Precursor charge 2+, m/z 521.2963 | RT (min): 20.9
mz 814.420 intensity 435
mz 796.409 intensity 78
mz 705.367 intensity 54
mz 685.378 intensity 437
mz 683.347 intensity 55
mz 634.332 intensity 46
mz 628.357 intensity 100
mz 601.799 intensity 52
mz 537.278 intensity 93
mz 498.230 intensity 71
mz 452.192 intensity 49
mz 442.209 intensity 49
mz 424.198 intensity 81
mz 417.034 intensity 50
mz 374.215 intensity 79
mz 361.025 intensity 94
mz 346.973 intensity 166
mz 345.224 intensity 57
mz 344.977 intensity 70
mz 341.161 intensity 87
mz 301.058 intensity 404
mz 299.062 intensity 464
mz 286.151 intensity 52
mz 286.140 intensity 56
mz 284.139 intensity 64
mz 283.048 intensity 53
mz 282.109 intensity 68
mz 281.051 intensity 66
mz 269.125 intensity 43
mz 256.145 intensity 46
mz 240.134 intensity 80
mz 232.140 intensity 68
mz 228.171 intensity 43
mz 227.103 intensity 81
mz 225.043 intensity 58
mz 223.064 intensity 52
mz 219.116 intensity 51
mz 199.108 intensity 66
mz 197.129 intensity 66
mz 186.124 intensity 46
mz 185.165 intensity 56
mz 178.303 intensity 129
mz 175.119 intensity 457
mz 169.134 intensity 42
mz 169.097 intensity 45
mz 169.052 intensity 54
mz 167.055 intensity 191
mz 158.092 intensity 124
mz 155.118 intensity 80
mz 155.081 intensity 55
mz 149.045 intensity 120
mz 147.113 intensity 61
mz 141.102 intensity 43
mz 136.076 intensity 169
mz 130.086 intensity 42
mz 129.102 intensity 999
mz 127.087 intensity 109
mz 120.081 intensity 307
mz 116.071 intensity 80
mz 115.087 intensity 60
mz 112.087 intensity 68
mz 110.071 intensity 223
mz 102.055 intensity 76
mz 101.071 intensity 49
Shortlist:
1) VKEGPWLGR, secure
Theoretical neutral mass: 1040.5767 Da | Cleavages seen: 7 of 8 | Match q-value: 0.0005 | From protein: Basement membrane-specific heparan sulfate proteoglycan core protein-like (O3P69_003489, A0AAW0UHW4) | Protein positions: 2337-2345 | Protein's organism: Scylla paramamosain | Residues the ladder does not order: V1-K2
Identified fragments:
mz,ion
175.12,y1
685.38,y6
814.42,y7
158.09,y1-NH3
628.36,y5
341.16,int. GPW
796.41,y7-H2O
102.06,imm E
112.09,imm R-NH3
232.14,y2
199.11,b4-NH3(2+)
345.22,y3
256.15,b5(2+)
228.17,b2
Likely co-fragmented peptide: M(+15.99)VGDFEGKPREDAPYAQR, 4+, precursor 521.25. Ions: y3 374.22, y4 537.28, y5 634.33, y6 705.37

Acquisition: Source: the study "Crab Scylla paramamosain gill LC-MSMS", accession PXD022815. The sample derives from Scylla paramamosain. The digesting enzyme was trypsin. Data were collected with HCD fragmentation on Orbitrap Fusion Lumos.